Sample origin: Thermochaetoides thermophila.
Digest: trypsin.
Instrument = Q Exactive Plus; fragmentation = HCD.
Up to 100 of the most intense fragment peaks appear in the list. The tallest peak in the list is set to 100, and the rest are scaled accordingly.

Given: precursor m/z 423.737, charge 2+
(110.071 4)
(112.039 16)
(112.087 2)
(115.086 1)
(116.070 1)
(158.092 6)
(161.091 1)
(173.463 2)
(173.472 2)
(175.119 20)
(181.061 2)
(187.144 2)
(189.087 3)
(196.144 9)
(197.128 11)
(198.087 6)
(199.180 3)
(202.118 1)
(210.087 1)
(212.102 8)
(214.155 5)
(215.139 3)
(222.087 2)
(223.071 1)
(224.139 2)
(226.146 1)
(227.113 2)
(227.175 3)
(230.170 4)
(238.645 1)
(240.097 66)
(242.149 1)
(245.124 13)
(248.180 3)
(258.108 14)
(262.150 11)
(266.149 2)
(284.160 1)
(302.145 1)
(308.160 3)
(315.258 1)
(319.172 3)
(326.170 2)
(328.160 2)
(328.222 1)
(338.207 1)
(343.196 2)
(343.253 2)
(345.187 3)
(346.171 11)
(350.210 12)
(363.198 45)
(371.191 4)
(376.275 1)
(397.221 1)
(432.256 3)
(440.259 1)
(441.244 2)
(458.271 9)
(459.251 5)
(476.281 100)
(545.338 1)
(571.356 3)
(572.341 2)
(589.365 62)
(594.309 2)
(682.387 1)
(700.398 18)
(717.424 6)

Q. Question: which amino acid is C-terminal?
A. Arginine, i.e. R.

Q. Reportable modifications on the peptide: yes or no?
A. Affirmative: acetylation on the N-terminus.

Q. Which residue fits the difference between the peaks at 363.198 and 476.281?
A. Here the gap is 113.083, a match for leucine or isoleucine (L/I) with its residue mass of 113.084.

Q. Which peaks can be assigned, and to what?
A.
ion	m/z
immonium R-NH3	112.087
y1-NH3	158.092
int(TS-CO)	161.091
y1	175.119
int(LT-CO)	187.144
int(TS)	189.087
int(LT-H2O)	197.128
int(IL-CO)	199.180
int(QI-CO)	214.155
int(LT)	215.139
int(IL)	227.175
y4²⁺	238.645
b2-H2O	240.097
int(QI)	242.149
y2-NH3	245.124
b2	258.108
y2	262.150
int(ILT)	328.222
a3	343.196
y3-H2O	345.187
y3-NH3	346.171
y6-H2O²⁺	350.210
y3	363.198
b3	371.191
y4-H2O	458.271
y4-NH3	459.251
y4	476.281
y5-H2O	571.356
y5-NH3	572.341
y5	589.365
y6-NH3	700.398
y6	717.424

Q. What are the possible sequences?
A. (ac)-SQILTSR
How sure: very strong, 99%

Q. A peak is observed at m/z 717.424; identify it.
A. m/z 717.424 is labelled y6, which refers to the last 6 residues (QILTSR), charge 1+.